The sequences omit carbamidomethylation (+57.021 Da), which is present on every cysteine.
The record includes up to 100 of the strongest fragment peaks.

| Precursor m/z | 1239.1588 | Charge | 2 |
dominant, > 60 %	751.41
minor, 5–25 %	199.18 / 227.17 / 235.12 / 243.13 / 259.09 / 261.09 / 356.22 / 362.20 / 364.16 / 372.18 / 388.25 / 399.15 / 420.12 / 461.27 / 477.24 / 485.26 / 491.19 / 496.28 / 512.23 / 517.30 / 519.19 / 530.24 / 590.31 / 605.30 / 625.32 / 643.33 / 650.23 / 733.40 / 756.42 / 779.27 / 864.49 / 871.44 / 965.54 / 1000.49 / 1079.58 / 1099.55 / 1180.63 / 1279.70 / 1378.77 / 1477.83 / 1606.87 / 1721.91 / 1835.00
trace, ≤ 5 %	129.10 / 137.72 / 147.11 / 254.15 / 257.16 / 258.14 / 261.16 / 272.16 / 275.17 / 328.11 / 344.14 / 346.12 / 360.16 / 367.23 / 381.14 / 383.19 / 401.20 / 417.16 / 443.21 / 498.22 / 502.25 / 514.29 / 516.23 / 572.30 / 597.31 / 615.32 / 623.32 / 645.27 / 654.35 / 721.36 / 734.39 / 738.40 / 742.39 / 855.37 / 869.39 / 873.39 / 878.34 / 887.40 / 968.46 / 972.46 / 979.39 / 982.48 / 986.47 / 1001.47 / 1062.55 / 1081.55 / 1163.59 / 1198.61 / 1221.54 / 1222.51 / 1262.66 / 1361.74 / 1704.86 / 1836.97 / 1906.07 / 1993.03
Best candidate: LIEESAIDEVVVTNTIPHEIQK
Probability correct: 0.99
Also possible: none
Modified residues: none
Molecular formula: C109H181N27O38
Theoretical neutral mass: 2476.3061 Da
Explained intensity: 69%
Backbone bonds with an ion: 20 of 21
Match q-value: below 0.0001
Source protein: Phosphoribosyl pyrophosphate synthase-associated protein 2 (Prpsap2, Q8R574)
Protein's organism: Mus musculus
Order taken from the database: none
Marked peaks:
m/z 147.11: y1
m/z 275.17: y2
m/z 388.25: y3
m/z 517.30: y4
m/z 654.35: y5
m/z 751.41: y6
m/z 864.49: y7
m/z 965.54: y8
m/z 1079.58: y9
m/z 1180.63: y10
m/z 1279.70: y11
m/z 1378.77: y12
m/z 1477.83: y13
m/z 1606.87: y14
m/z 1721.91: y15
m/z 1835.00: y16
m/z 1993.03: y18
m/z 227.17: b2
m/z 356.22: b3
m/z 485.26: b4
m/z 572.30: b5
m/z 643.33: b6
m/z 756.42: b7
m/z 871.44: b8
m/z 1000.49: b9
m/z 1099.55: b10
m/z 1198.61: b11
m/z 129.10: y1-18
m/z 257.16: y2-18
m/z 258.14: y2-17
m/z 733.40: y6-18
m/z 734.39: y6-17
m/z 1062.55: y9-17
m/z 1163.59: y10-17
m/z 1262.66: y11-17
m/z 1361.74: y12-17
m/z 1704.86: y15-17
m/z 625.32: b6-18
m/z 738.40: b7-18
m/z 982.48: b9-18
m/z 1081.55: b10-18
m/z 199.18: a2
m/z 235.12: int PH
m/z 243.13: int IE
m/z 254.15: int SAI-18
m/z 259.09: int EE
m/z 272.16: int SAI
m/z 328.11: int EES-18
m/z 344.14: int DEV
m/z 346.12: int EES
m/z 364.16: int PHE
m/z 372.18: int IEE
m/z 401.20: int ESAI
m/z 417.16: int EESA
m/z 477.24: int IPHE
m/z 605.30: int PHEIQ

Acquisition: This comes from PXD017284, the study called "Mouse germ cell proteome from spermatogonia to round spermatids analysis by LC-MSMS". The sample derives from Mus musculus. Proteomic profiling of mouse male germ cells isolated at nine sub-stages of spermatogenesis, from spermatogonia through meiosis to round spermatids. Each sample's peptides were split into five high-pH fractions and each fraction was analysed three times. Sample conditions: material: male germ cells; time: round spermatids; fraction: fraction 1. The protease here was trypsin. Acquisition: HCD on Q Exactive HF.